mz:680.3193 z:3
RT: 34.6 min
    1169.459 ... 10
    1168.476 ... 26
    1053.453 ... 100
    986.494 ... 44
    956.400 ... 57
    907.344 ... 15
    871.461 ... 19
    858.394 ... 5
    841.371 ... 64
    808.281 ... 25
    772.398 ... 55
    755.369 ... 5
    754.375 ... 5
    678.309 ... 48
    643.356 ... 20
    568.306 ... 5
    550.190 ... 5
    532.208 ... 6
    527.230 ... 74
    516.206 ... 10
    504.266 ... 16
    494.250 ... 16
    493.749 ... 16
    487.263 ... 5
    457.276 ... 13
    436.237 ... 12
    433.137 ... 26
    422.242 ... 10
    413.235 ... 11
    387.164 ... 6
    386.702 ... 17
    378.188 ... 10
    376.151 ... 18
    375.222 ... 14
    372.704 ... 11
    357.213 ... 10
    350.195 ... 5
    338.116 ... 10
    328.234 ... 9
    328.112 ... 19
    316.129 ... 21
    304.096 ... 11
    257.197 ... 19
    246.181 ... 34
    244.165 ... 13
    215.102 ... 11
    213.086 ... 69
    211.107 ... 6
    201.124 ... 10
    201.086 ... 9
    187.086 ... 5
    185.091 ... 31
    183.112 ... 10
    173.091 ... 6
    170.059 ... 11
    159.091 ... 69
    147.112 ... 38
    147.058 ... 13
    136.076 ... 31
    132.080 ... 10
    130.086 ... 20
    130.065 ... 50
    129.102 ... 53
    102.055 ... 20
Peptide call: KKAEWEVDPDYC[+71.0371]EEVK [90%]
PTMs: propionamide on C12
Theoretical neutral mass: 2037.9354 Da
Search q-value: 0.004
Protein: Extracellular serine/threonine protein kinase FAM20C (FAM20C, Q8IXL6)
Species: Homo sapiens
Stretches of unproven order: none
Annotation: {"imm. E": 102.055, "b_2++": 129.102, "y_1-NH3": 130.086, "imm. Y": 136.076, "y_1": 147.112, "imm. W": 159.091, "int. AE-CO": 173.091, "int. DP-CO": 185.091, "int. AE": 201.086, "int. DP": 213.086, "int. VD": 215.102, "y_2": 246.181, "b_2": 257.197, "int. C[+71.0371]E": 304.096, "int. EW": 316.129, "int. DPD": 328.112, "b_3": 328.234, "int. YC[+71.0371]": 338.116, "y_3-H2O": 357.213, "y_3": 375.222, "int. PDY": 376.151, "b_6-NH3++": 378.188, "b_6++": 386.702, "int. AEW": 387.164, "int. C[+71.0371]EE": 433.137, "b_7++": 436.237, "b_4": 457.276, "b_8++": 493.749, "b_8++ 13C": 494.250, "y_4": 504.266, "int. AEWE": 516.206, "y_8++": 527.230, "int. C[+71.0371]EEV": 532.208, "b_5": 643.356, "y_5": 678.309, "b_6-NH3": 755.369, "b_6": 772.398, "int. PDYC[+71.0371]EE": 808.281, "y_6": 841.371, "b_7": 871.461, "y_7": 956.400, "b_8": 986.494, "y_8": 1053.453, "y_9": 1168.476}

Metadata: The sample originates from Homo sapiens. The sample: strain: HepG2; material: cells; genotype: FLAG-tagged Fam20C overexpression; extract: anti-FLAG immunoprecipitation, in-gel digest. The protease used was trypsin. Fragmentation was carried out by HCD, with Q Exactive as the instrument.